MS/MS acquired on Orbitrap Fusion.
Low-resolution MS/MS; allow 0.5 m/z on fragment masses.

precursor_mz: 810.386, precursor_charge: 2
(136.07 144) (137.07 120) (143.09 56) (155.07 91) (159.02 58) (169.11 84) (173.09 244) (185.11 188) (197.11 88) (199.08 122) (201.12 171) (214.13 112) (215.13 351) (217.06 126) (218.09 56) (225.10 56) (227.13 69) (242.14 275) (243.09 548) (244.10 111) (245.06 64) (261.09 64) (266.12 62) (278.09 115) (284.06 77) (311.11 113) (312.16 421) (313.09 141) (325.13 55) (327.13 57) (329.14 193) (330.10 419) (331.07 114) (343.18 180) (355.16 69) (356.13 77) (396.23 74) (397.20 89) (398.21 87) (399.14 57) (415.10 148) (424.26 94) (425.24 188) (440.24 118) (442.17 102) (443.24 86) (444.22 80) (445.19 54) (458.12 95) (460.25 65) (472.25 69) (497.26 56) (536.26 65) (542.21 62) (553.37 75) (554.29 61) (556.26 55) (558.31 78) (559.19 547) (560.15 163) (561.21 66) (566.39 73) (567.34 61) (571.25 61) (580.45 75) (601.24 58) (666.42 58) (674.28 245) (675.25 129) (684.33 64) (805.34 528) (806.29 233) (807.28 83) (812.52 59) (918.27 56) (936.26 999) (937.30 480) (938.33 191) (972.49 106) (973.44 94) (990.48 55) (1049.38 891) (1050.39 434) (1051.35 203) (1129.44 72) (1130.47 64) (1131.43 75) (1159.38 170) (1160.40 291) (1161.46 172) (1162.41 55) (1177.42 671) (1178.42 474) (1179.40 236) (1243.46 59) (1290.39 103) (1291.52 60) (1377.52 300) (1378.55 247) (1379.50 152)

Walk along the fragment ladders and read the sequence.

The neutral mass calculated from the precursor m/z 810.386 and charge 2+ is 1618.757 Da.

The y-ion series, read from the C-terminus, with a start of 19.018 (water plus a proton):
y? 185.11: +166.09 = a gap (residues unknown)
y? 242.14: +57.03 = G
y? 343.18: +101.04 = T
y? 472.25: +129.07 = E
y? 559.19: +86.94 = S
y? 674.28: +115.09 = D
y? 805.34: +131.06 = M
y? 936.26: +130.92 = M
y? 1049.38: +113.12 = L/I
y? 1177.42: +128.04 = K/Q
y? 1377.52: +200.10 = tentatively A + E, or L/I + S, or T + V, order unknown
Remaining mass between the last y ion and MH+: 242.24 = tentatively E + L/I, or K/Q + N, order unknown

In the b series, reading runs from the N-terminus and begins at a proton (1.007):
b2 243.09: +242.08 = tentatively E + L/I, or K/Q + N, order unknown
b3 330.10: +87.01 = S
b5 571.25: +241.15 = tentatively K/Q + L/I, order unknown
b6 684.33: +113.08 = L/I

Given the precursor mass, the b ion at 330.10 and the y ion at 1177.42 break bonds that are 113.25 apart: L/I

These singly charged ions give only part of the sequence: (242.08 Da)SL(K/Q)LMMDSETG(166.09 Da). Leu and Ile weigh the same, so both are written L.

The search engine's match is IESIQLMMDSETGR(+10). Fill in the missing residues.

Gap 242.08 -> IE (242.127)
Gap 166.09 -> R(+10) (166.109)
Peptide mass: 1618.757 Da (calculated).

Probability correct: 99%
Peak annotations:
185.11,y1
215.13,a2
242.14,y2
243.09,b2
312.16,b3-H2O
325.13,y3-H2O
330.10,b3
343.18,y3
415.10,a4
425.24,b4-H2O
472.25,y4
542.21,y5-NH3
553.37,b5-H2O
559.19,y5
560.15,y5 13C
571.25,b5
666.42,b6-H2O
674.28,y6
675.25,y6 13C
684.33,b6
805.34,y7
806.29,y7 13C
918.27,y8-H2O
936.26,y8
937.30,y8 13C
1049.38,y9
1050.39,y9 13C
1131.43,b10-NH3
1160.40,y10-NH3
1161.46,y10-NH3 13C
1177.42,y10
1178.42,y10 13C
1377.52,y12